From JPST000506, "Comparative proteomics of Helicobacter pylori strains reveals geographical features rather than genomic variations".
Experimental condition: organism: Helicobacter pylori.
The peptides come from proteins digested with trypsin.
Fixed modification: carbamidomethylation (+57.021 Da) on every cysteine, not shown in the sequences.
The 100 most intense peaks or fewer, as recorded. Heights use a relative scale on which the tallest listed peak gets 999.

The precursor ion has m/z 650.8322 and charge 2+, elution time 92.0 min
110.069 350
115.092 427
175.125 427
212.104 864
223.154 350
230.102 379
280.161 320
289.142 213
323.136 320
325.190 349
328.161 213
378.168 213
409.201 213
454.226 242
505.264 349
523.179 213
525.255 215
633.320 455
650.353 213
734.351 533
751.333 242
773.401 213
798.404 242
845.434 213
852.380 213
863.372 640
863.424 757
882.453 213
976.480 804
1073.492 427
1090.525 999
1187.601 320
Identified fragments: 325.190 (b3), 505.264 (y4), 633.320 (y5), 734.351 (y6), 863.424 (y7), 976.480 (y8), 1073.492 (y9-NH3), 1090.525 (y9), 1187.601 (y10)
Best hit: IPNLETQQAMR, low; alternatively IPNIETQQAMR, low
Precursor neutral mass: 1299.650 Da